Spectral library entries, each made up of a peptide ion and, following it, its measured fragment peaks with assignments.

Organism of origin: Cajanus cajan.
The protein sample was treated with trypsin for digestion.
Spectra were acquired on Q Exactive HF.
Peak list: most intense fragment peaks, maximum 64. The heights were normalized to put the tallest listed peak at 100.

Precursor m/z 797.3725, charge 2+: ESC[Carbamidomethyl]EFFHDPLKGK
(130.086) 10 "y(1)-NH3"
(133.043) 10 "immonium C(cam)"
(147.113) 10 "y(1)"
(186.841) 9
(199.071) 13 "b(2)-H2O"
(204.134) 37 "y(2)"
(222.028) 33
(222.036) 8
(222.053) 100
(222.066) 69
(290.080) 13 "int C[Carbamidomethyl]E"
(332.229) 27 "y(3)"
(359.100) 19 "b(3)-H2O"
(400.161) 9 "int FHD"
(542.365) 85 "y(5)"
(547.229) 14 "int FFHD"
(597.046) 8
(657.394) 11 "y(6)"
(676.270) 8
(788.369) 9 "precursor-H2O^2+"
(794.451) 11 "y(7)"
(836.298) 11
(937.352) 12 "b(7)"
(941.519) 15 "y(8)"
(1023.471) 27
(1034.365) 29 "b(8)-H2O"
(1052.375) 41 "b(8)"
(1088.585) 11 "y(9)"
(1094.514) 29
(1372.596) 9 "b(11)-H2O"
Match confidence: 99%

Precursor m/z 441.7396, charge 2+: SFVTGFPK
(130.086) 5 "y(1)-NH3"
(132.081) 2
(136.076) 4
(141.102) 1
(144.081) 9
(147.113) 9 "y(1)"
(159.092) 2
(162.091) 13
(169.097) 4
(171.113) 1
(173.128) 6 "int VT-CO"
(175.119) 2
(183.113) 2 "int VT-H2O"
(201.123) 5 "int VT"
(207.113) 100 "a(2)"
(209.128) 2
(219.149) 3
(223.588) 6
(226.155) 14 "y(2)-H2O"
(227.139) 2 "y(2)-NH3"
(235.108) 18 "b(2)"
(240.135) 8 "int VTG-H2O"
(244.166) 66 "y(2)"
(258.145) 2 "int VTG"
(274.119) 3
(302.113) 1
(302.555) 2
(306.144) 2 "int TGF"
(377.218) 7
(391.235) 4 "y(3)"
(448.256) 7 "y(4)"
(501.312) 5
(549.303) 22 "y(5)"
(600.383) 5
(630.360) 1 "y(6)-H2O"
(648.371) 21 "y(6)"
(671.420) 7
(682.424) 2
(749.403) 1
(768.471) 2
Match confidence: 99%

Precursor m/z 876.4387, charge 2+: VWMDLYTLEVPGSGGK
(130.065) 2
(132.081) 2
(136.076) 4 "immonium Y"
(159.092) 14 "immonium W"
(175.119) 2
(183.113) 3
(183.149) 4
(185.165) 2
(187.087) 10
(201.123) 4 "int DL-CO"
(229.119) 9 "int DL"
(243.133) 3 "int LE"
(258.160) 12 "a(2)"
(261.157) 3 "y(3)"
(277.155) 3 "int LY"
(286.155) 27 "b(2)"
(340.186) 2
(348.188) 2 "y(4)"
(356.157) 3 "int PGSGG"
(360.159) 7 "int MDL"
(374.169) 4
(405.208) 10 "y(5)"
(416.126) 2
(416.298) 2
(433.153) 8 "int WMD"
(484.252) 16 "y(6)-H2O"
(502.263) 100 "y(6)"
(518.245) 2
(532.224) 3 "b(4)"
(601.331) 19 "y(7)"
(627.384) 9
(730.372) 7 "y(8)"
(756.424) 2
(777.273) 3
(843.462) 8 "y(9)"
(944.507) 11 "y(10)"
(968.573) 3
(1026.590) 7
(1097.621) 3
(1107.574) 9 "y(11)"
(1307.763) 15
(1335.680) 3 "y(13)"
Match confidence: 99%

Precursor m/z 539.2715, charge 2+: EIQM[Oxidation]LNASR
(130.086) 8
(136.075) 12
(147.113) 17
(148.686) 4
(158.093) 6 "y(1)-NH3"
(159.076) 4 "int AS"
(167.081) 14
(170.117) 5
(173.129) 41
(175.119) 41 "y(1)"
(186.087) 7 "int NA"
(195.077) 24
(197.129) 59
(201.123) 7
(215.139) 100 "a(2)"
(217.083) 4
(218.149) 4
(225.123) 19 "b(2)-H2O"
(228.134) 4 "int LN"
(240.134) 8
(242.150) 7 "int IQ"
(243.134) 5 "b(2)"
(245.124) 9 "y(2)-NH3"
(259.074) 29
(262.150) 27 "y(2)"
(276.101) 5 "int QM[Oxidation]"
(301.062) 4
(302.552) 11
(315.177) 4 "y(3)-H2O"
(325.186) 7
(333.187) 36 "y(3)"
(353.182) 53 "b(3)-H2O"
(372.159) 4
(377.203) 37
(409.203) 31 "y(7)-H2O^2+"
(413.178) 4
(430.204) 23 "y(4)-NH3"
(438.708) 4
(447.231) 89 "y(4)"
(458.200) 6
(474.765) 7
(493.240) 6
(498.268) 17
(500.216) 23 "b(4)-H2O"
(529.807) 5
(543.289) 8 "y(5)-NH3"
(560.315) 82 "y(5)"
(570.294) 5
(616.326) 6
(620.338) 8
(626.326) 8
(643.352) 77 "y(6)-CH4SO"
(707.351) 37 "y(6)"
(753.400) 7
(754.383) 41
(771.412) 92 "y(7)-CH4SO"
(778.105) 5
(818.386) 5 "y(7)-NH3"
(835.412) 28 "y(7)"
(859.437) 8
Match confidence: 99%

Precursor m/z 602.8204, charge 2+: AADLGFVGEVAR
(136.076) 12
(143.082) 12 "b(2)"
(158.092) 2 "y(1)-NH3"
(171.113) 4 "int LG"
(175.119) 14 "y(1)"
(186.124) 4
(187.072) 4 "int AD"
(193.097) 20
(199.181) 5
(201.124) 11 "int DL-CO"
(211.145) 1
(221.092) 15
(222.966) 13
(229.118) 4 "int DL"
(229.130) 3 "y(2)-NH3"
(242.150) 2
(246.157) 2 "y(2)"
(249.159) 1
(258.108) 45 "b(3)"
(286.139) 11 "int DLG"
(289.155) 4
(291.167) 1
(294.178) 1
(302.553) 2
(312.155) 1
(315.130) 2
(318.182) 1 "int LGF"
(328.197) 1 "y(3)-NH3"
(334.176) 10
(343.199) 3
(345.225) 10 "y(3)"
(357.177) 4 "int ADLG"
(360.156) 2
(360.187) 1
(377.215) 5
(382.208) 2
(383.193) 1
(404.247) 1
(405.213) 2
(428.214) 3 "b(5)"
(433.208) 2 "int DLGF"
(460.221) 1
(462.196) 1
(473.282) 1
(474.267) 2 "y(4)"
(490.299) 1
(514.261) 2 "y(5)-NH3"
(531.289) 35 "y(5)"
(541.310) 1
(570.325) 1
(587.351) 21
(630.357) 36 "y(6)"
(685.364) 2
(701.393) 8
(758.415) 42
(777.426) 24 "y(7)"
(816.439) 1 "y(8)-H2O"
(817.423) 2 "y(8)-NH3"
(834.447) 100 "y(8)"
(871.500) 27
(947.532) 17 "y(9)"
(984.588) 6
(1062.556) 11 "y(10)"
(1217.285) 1
Match confidence: 99%

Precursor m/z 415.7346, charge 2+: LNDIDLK
(130.086) 39 "y(1)-NH3"
(136.076) 27
(141.066) 5
(141.102) 7
(147.113) 66 "y(1)"
(155.118) 5
(156.102) 4
(158.092) 6
(159.091) 4
(167.093) 8
(169.060) 4
(169.098) 4
(175.119) 42
(183.113) 51
(183.149) 7
(187.108) 6
(195.088) 27
(197.128) 5
(200.139) 7 "a(2)"
(201.124) 71 "int DI-CO"
(207.113) 14
(211.108) 18 "b(2)-NH3"
(211.144) 7
(226.082) 4
(228.134) 17 "b(2)"
(229.119) 29 "int DI"
(230.077) 38 "int ND"
(242.186) 21 "y(2)-H2O"
(242.199) 5
(244.166) 17
(260.197) 100 "y(2)"
(272.172) 6
(284.162) 5
(288.203) 21
(298.140) 21
(301.171) 5
(302.579) 21
(308.123) 5
(326.134) 22 "b(3)-NH3"
(343.161) 35 "b(3)"
(344.145) 35 "int DID"
(344.977) 6
(354.129) 5
(357.214) 6 "y(3)-H2O"
(358.150) 17
(375.223) 47 "y(3)"
(393.215) 6
(398.241) 5
(403.230) 4
(411.223) 20
(424.135) 5
(441.161) 21
(458.188) 41 "int NDID"
(459.183) 4
(488.308) 21 "y(4)"
(537.341) 12
(586.279) 6
(603.336) 44 "y(5)"
(617.325) 7
(619.296) 6
(700.352) 41 "y(6)-NH3"
(717.378) 64 "y(6)"
Match confidence: 99%